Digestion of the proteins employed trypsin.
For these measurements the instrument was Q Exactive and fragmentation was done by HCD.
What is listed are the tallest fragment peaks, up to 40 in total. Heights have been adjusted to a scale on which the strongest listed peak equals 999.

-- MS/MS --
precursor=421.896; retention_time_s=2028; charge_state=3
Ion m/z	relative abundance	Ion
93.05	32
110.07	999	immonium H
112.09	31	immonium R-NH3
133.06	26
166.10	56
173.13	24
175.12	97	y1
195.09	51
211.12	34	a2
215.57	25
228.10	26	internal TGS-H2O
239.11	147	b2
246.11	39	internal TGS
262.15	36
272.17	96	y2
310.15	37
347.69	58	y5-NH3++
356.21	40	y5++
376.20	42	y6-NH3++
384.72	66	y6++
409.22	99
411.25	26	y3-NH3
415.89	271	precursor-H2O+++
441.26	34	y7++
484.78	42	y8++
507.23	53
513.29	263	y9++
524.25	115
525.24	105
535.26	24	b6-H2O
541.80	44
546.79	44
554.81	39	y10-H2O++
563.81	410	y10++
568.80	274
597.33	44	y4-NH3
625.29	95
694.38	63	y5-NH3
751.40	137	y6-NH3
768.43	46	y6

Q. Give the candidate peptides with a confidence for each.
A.
#1 HTGSIGPWRPR (secure)

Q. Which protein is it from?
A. Large ribosomal subunit protein uL3 (rpl3, Q6LX10), residues 230 to 240.